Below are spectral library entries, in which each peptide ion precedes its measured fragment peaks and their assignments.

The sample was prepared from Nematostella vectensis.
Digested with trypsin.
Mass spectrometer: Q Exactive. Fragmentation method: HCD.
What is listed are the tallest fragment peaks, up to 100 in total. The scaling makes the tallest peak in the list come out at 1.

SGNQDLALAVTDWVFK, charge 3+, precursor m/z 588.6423
123.240 / 0.031,
129.067 / 0.066,
129.103 / 0.312 (y1-18),
130.066 / 0.045,
132.102 / 0.243,
136.076 / 0.323,
136.086 / 0.039,
143.119 / 0.404 (AV-28 internal),
147.077 / 0.047,
147.113 / 0.216 (y1),
157.097 / 0.066,
157.134 / 0.093 (LA-28 internal),
159.092 / 0.403 (imm(W)),
159.113 / 0.069,
163.087 / 0.047,
166.087 / 0.079,
171.114 / 0.059 (AV internal),
173.129 / 0.051 (VT-28 internal),
175.120 / 0.057,
182.115 / 0.032,
184.074 / 0.242,
185.129 / 0.286 (LA internal),
185.165 / 0.078,
187.108 / 0.039,
187.144 / 0.051,
189.124 / 0.207,
198.087 / 0.065,
199.107 / 0.044,
201.124 / 0.188 (VT internal),
207.115 / 0.052,
211.145 / 0.057,
213.160 / 0.063,
215.140 / 0.078,
218.276 / 0.041,
218.294 / 0.051,
226.083 / 0.050,
229.118 / 0.061 (DL internal),
242.151 / 0.050,
243.111 / 0.062 (NQ internal),
256.167 / 0.046 (ALA internal),
267.625 / 0.039,
276.170 / 0.038 (y2-18),
283.176 / 0.057,
291.109 / 0.042,
294.182 / 0.539 (y2),
302.114 / 0.074 (DW internal),
311.173 / 0.189,
314.424 / 0.039,
393.251 / 0.158 (y3),
401.181 / 0.060 (DWV internal),
403.163 / 0.212 (TDW internal),
474.237 / 0.046,
484.177 / 0.089 (b5-18),
502.237 / 0.056,
536.249 / 0.049,
579.331 / 0.261 (y4),
580.247 / 0.054,
598.248 / 0.056 (b6-17),
615.279 / 0.093 (b6),
627.384 / 0.167,
631.715 / 0.046,
649.338 / 0.052,
651.275 / 0.059,
668.303 / 0.085 (b7-18),
669.288 / 0.227 (b7-17),
686.315 / 0.461 (b7),
694.356 / 0.207 (y5),
742.416 / 0.046,
781.390 / 0.053 (b8-18),
782.367 / 0.054 (b8-17),
795.406 / 1.000 (y6),
797.402 / 0.058,
799.398 / 0.214 (b8),
803.414 / 0.045,
853.401 / 0.054 (b9-17),
870.432 / 0.082 (b9),
894.473 / 0.515 (y7),
896.492 / 0.047,
947.512 / 0.061,
965.504 / 0.418 (y8)
Assignment confidence: 0.99

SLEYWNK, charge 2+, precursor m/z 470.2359
70.066 / 0.186,
72.082 / 0.185,
74.061 / 0.058,
84.045 / 0.125 (imm(E-18)),
84.082 / 0.243 (imm(K-17)),
86.092 / 0.025,
86.097 / 0.993 (imm(L/I)),
87.056 / 0.123 (imm(N)),
88.040 / 0.018,
97.722 / 0.049,
101.072 / 0.032,
101.108 / 0.021 (imm(K)),
102.055 / 0.099 (imm(E)),
104.054 / 0.023,
110.072 / 0.066,
116.017 / 0.065,
120.081 / 0.101,
127.088 / 0.020,
128.108 / 0.017,
129.066 / 0.025,
129.103 / 0.373 (y1-18),
130.066 / 0.060,
130.087 / 0.062 (y1-17),
133.044 / 0.137,
133.061 / 0.021,
136.076 / 0.488 (imm(Y)),
147.113 / 0.099 (y1),
154.050 / 0.015,
156.077 / 0.030,
157.097 / 0.169,
159.092 / 0.281 (imm(W)),
165.056 / 0.053,
166.085 / 0.015,
170.061 / 0.025,
171.077 / 0.020,
173.129 / 1.000 (a2),
182.082 / 0.065,
183.150 / 0.017,
185.093 / 0.086,
187.087 / 0.018,
187.145 / 0.080,
189.087 / 0.152,
197.165 / 0.018,
199.181 / 0.231,
201.124 / 0.257 (b2),
203.103 / 0.024,
204.135 / 0.030,
215.140 / 0.056,
217.082 / 0.053,
227.176 / 0.125,
233.093 / 0.017,
242.188 / 0.027,
244.131 / 0.031 (y2-17),
247.109 / 0.024,
260.198 / 0.052,
261.157 / 0.160 (y2),
265.117 / 0.018 (EY-28 internal),
269.108 / 0.022,
274.122 / 0.018,
279.097 / 0.024,
293.114 / 0.015 (EY internal),
301.130 / 0.016 (WN internal),
317.221 / 0.021,
330.167 / 0.017 (b3),
353.220 / 0.018,
354.671 / 0.030,
358.139 / 0.018,
370.232 / 0.019,
371.231 / 0.032,
381.608 / 0.017,
383.154 / 0.016,
393.126 / 0.021,
414.200 / 0.015,
422.218 / 0.015,
445.247 / 0.016,
447.236 / 0.090 (y3),
452.224 / 0.024,
456.320 / 0.017,
461.182 / 0.020,
466.299 / 0.020,
484.314 / 0.078,
501.342 / 0.016,
506.207 / 0.015,
517.296 / 0.022,
539.281 / 0.073,
542.294 / 0.068,
567.252 / 0.056,
599.314 / 0.090,
610.297 / 0.119 (y4),
644.348 / 0.032,
681.365 / 0.022,
712.397 / 0.121,
721.326 / 0.024 (y5-18),
725.359 / 0.108,
739.345 / 0.164 (y5),
753.333 / 0.022,
754.336 / 0.055,
759.372 / 0.059,
849.372 / 0.015,
966.423 / 0.017
Assignment confidence: 0.95

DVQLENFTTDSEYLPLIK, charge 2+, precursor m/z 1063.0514
147.077 / 0.035,
147.113 / 0.130 (y1),
157.098 / 0.032,
157.135 / 0.039,
159.092 / 0.057,
173.129 / 0.028,
175.120 / 0.063,
183.150 / 0.118 (LP-28 internal),
184.074 / 0.054,
185.093 / 0.032,
187.108 / 0.228 (a2),
197.129 / 0.069,
199.181 / 0.053,
200.141 / 0.036 (VQ-28 internal),
201.124 / 0.136,
211.145 / 0.155 (LP internal),
213.088 / 0.049,
215.103 / 0.276 (b2),
215.139 / 0.051 (LE-28 internal),
225.124 / 0.032 (LE-18 internal),
226.118 / 0.042,
227.103 / 0.034,
228.135 / 0.067 (VQ internal),
229.119 / 0.063,
232.129 / 0.033,
242.151 / 0.125 (QL internal),
243.134 / 0.102 (LE internal),
246.146 / 0.051,
260.198 / 0.126 (y2),
263.140 / 0.202,
272.173 / 0.044,
323.209 / 0.049,
324.230 / 0.070 (LPL internal),
331.140 / 0.035,
343.163 / 0.615 (b3),
351.204 / 0.029,
357.179 / 0.050 (LEN internal),
369.217 / 0.033,
371.194 / 0.070 (QLE internal),
373.848 / 0.031,
412.230 / 0.029,
456.247 / 0.260 (b4),
470.276 / 0.048,
470.335 / 1.000 (y4),
583.420 / 0.136 (y5),
585.289 / 0.130 (b5),
669.632 / 0.032,
746.479 / 0.051 (y6),
759.362 / 0.120,
794.076 / 0.033,
829.381 / 0.049 (b7-17),
846.402 / 0.138 (b7),
932.479 / 0.041,
947.493 / 0.046,
962.557 / 0.070 (y8),
1077.588 / 0.112 (y9),
1172.631 / 0.128,
1178.631 / 0.186 (y10),
1231.595 / 0.039,
1279.681 / 0.367 (y11),
1321.136 / 0.041,
1349.676 / 0.062,
1426.755 / 0.144 (y12),
1450.671 / 0.044,
1540.786 / 0.169 (y13),
1652.814 / 0.049 (y14-17),
1669.864 / 0.051,
1670.849 / 0.065,
1782.895 / 0.062,
1877.419 / 0.043,
2129.972 / 0.042
Assignment confidence: 0.99

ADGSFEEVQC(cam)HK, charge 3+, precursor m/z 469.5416
97.720 / 0.039,
97.727 / 0.071,
101.071 / 0.156 (imm(Q)),
102.056 / 0.193 (imm(E)),
103.055 / 0.035,
104.054 / 0.090,
110.072 / 0.576 (imm(H)),
115.088 / 0.168,
116.072 / 0.045,
117.067 / 0.039,
120.082 / 1.000 (imm(F)),
127.087 / 0.039,
129.103 / 0.886 (y1-18),
130.087 / 0.320 (y1-17),
133.044 / 0.047 (imm(C(cam))),
136.076 / 0.325,
141.066 / 0.599,
143.119 / 0.082,
145.061 / 0.035,
147.077 / 0.036,
147.113 / 0.278 (y1),
156.077 / 0.451,
157.098 / 0.074,
157.134 / 0.211,
159.077 / 0.555 (a2),
169.134 / 0.035,
171.077 / 0.040,
171.113 / 0.043,
173.129 / 0.047,
175.072 / 0.036,
175.107 / 0.073,
175.120 / 0.161,
180.103 / 0.046,
183.114 / 0.078,
185.128 / 0.036,
185.166 / 0.046,
187.072 / 0.637 (b2),
187.108 / 0.045,
197.129 / 0.076,
199.181 / 0.112,
201.124 / 0.114,
203.104 / 0.044,
203.122 / 0.141,
207.113 / 0.134,
215.140 / 0.094,
226.120 / 0.151,
226.156 / 0.125,
231.116 / 0.035,
240.135 / 0.081,
243.135 / 0.039,
244.130 / 0.130,
244.166 / 0.253,
249.125 / 0.160,
260.088 / 0.041 (DGS internal),
265.119 / 0.043,
267.110 / 0.107,
274.120 / 0.092,
277.119 / 0.159,
284.173 / 0.144 (y2),
285.120 / 0.083,
288.204 / 0.081,
298.099 / 0.085,
306.159 / 0.113,
319.174 / 0.038,
324.130 / 0.044,
386.168 / 0.087,
444.205 / 0.134 (y3),
456.208 / 0.083 (y7-18^2+),
461.248 / 0.090,
462.904 / 0.101,
496.954 / 0.090,
536.217 / 0.042,
538.747 / 0.096 (y8^2+),
546.764 / 0.088,
550.230 / 0.080,
554.253 / 0.046 (y4-18),
555.236 / 0.087 (y4-17),
558.979 / 0.034,
559.307 / 0.089,
565.273 / 0.039,
572.272 / 0.179,
573.265 / 0.099,
582.269 / 0.092 (y9^2+),
605.269 / 0.040,
610.775 / 0.087 (y10^2+),
611.282 / 0.180,
626.870 / 0.039,
637.259 / 0.122,
644.317 / 0.038,
650.275 / 0.113,
651.283 / 0.249,
671.331 / 0.161 (y5),
694.349 / 0.039,
706.375 / 0.090,
731.346 / 0.044,
736.332 / 0.037,
800.374 / 0.274 (y6),
911.400 / 0.036 (y7-18),
929.416 / 0.246 (y7),
952.579 / 0.037
Assignment confidence: 0.99

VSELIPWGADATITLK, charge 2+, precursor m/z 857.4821
120.081 / 0.047,
125.072 / 0.014,
129.103 / 0.083 (y1-18),
130.284 / 0.019,
130.295 / 0.053,
130.406 / 0.025,
136.076 / 0.028,
143.082 / 0.040,
147.113 / 0.021 (y1),
159.092 / 0.040 (imm(W)),
159.112 / 0.015 (a2),
169.098 / 0.059 (b2-18),
173.129 / 0.074,
175.120 / 0.017,
183.150 / 0.014 (IP-28 internal),
185.130 / 0.016,
185.165 / 0.021,
187.108 / 0.089 (b2),
197.129 / 0.020 (TI-18 internal),
199.072 / 0.016 (SE-18 internal),
199.181 / 0.047 (LI-28 internal),
201.124 / 0.031,
211.144 / 0.018 (IP internal),
213.161 / 0.024,
214.119 / 0.115,
215.140 / 0.027 (TI internal),
217.082 / 0.054 (SE internal),
221.129 / 0.014,
227.176 / 0.057 (LI internal),
228.135 / 0.016,
243.135 / 0.068 (EL internal),
256.145 / 0.032 (PW-28 internal),
256.167 / 0.019,
258.146 / 0.033,
282.182 / 0.024,
284.138 / 0.042 (PW internal),
298.141 / 0.188 (b3-18),
299.208 / 0.035,
312.157 / 0.029 (SEL-18 internal),
316.151 / 0.274 (b3),
319.174 / 0.018,
326.244 / 0.019,
327.204 / 0.053,
330.167 / 0.243 (SEL internal),
341.162 / 0.014 (PWG internal),
356.222 / 0.017 (ELI internal),
361.246 / 0.024 (y3),
384.215 / 0.046,
395.265 / 0.017,
399.186 / 0.020,
401.242 / 0.112 (a4),
411.225 / 0.069 (b4-18),
412.191 / 0.017,
415.258 / 0.036,
425.241 / 0.028,
429.236 / 0.402 (b4),
443.252 / 0.139 (SELI internal),
456.188 / 0.025,
474.332 / 0.019 (y4),
497.300 / 0.039,
511.255 / 0.014,
514.326 / 0.072 (a5),
524.313 / 0.040 (b5-18),
527.225 / 0.032 (PWGAD internal),
542.321 / 0.063 (b5),
575.377 / 0.022 (y5),
586.821 / 0.121 (y11^2+),
598.263 / 0.020 (PWGADA internal),
643.368 / 0.019 (y12^2+),
646.416 / 0.052 (y6),
681.300 / 0.033,
699.308 / 0.023,
748.402 / 0.079,
750.374 / 0.015,
750.872 / 0.028,
761.446 / 0.024 (y7),
794.387 / 0.036,
812.397 / 0.035,
832.481 / 0.018 (y8),
863.430 / 0.025,
889.500 / 0.096 (y9),
895.433 / 0.031,
913.454 / 0.023,
915.494 / 0.036,
959.004 / 0.037,
991.521 / 0.025,
1008.526 / 0.041,
1009.043 / 0.014,
1026.523 / 0.027,
1044.551 / 0.032,
1066.058 / 0.026,
1075.581 / 0.045 (y10),
1104.609 / 0.021,
1122.599 / 0.020,
1154.628 / 0.034 (y11-18),
1155.611 / 0.025 (y11-17),
1172.635 / 1.000 (y11),
1233.652 / 0.026,
1285.724 / 0.040 (y12),
1332.711 / 0.022
Assignment confidence: 0.99

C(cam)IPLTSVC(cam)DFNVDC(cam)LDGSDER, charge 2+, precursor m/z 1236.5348
175.120 / 0.097 (y1),
183.114 / 0.033,
183.150 / 0.171 (IP-28 internal),
187.144 / 0.022 (LT-28 internal),
197.129 / 0.079 (LT-18 internal),
201.106 / 0.037,
201.124 / 0.019,
211.145 / 0.221 (IP internal),
214.157 / 0.024,
215.140 / 0.040 (LT internal),
227.104 / 0.035,
228.136 / 0.020,
229.098 / 0.033,
242.150 / 0.033,
246.128 / 1.000 (a2),
246.150 / 0.020,
251.107 / 0.035,
259.215 / 0.019,
268.167 / 0.024,
274.124 / 0.401 (b2),
294.182 / 0.143 (PLT-18 internal),
299.174 / 0.024,
301.118 / 0.020,
304.163 / 0.364 (y2),
312.193 / 0.353 (PLT internal),
351.202 / 0.034,
363.204 / 0.035,
371.177 / 0.095 (b3),
381.214 / 0.157,
399.225 / 0.130 (PLTS internal),
419.194 / 0.034 (y3),
455.212 / 0.026,
455.283 / 0.027,
480.283 / 0.177,
484.259 / 0.043 (b4),
498.295 / 0.120 (PLTSV internal),
563.241 / 0.430 (y5),
585.306 / 0.041 (b5),
640.318 / 0.031,
658.319 / 0.030,
678.269 / 0.213 (y6),
697.420 / 0.026,
753.396 / 0.039 (b7-18),
760.357 / 0.027,
773.355 / 0.105 (y7-18),
791.353 / 0.036 (y7),
889.403 / 0.025,
951.388 / 0.228 (y8),
1008.538 / 0.121,
1047.480 / 0.024,
1062.488 / 0.032,
1066.417 / 0.357 (y9),
1090.969 / 0.110 (y19-18^2+),
1099.975 / 0.477 (y19^2+),
1106.522 / 0.026,
1130.655 / 0.290,
1133.531 / 0.050,
1165.483 / 0.134 (y10),
1215.600 / 0.025,
1248.563 / 0.032,
1255.599 / 0.027,
1259.606 / 0.032,
1279.534 / 0.230 (y11),
1426.593 / 0.157 (y12),
1513.734 / 0.024,
1541.626 / 0.165 (y13),
1636.702 / 0.029,
1693.814 / 0.126,
1701.649 / 0.442 (y14),
1800.727 / 0.082 (y15),
1887.763 / 0.211 (y16),
1988.801 / 0.114 (y17),
2198.949 / 0.163 (y19)
Assignment confidence: 0.99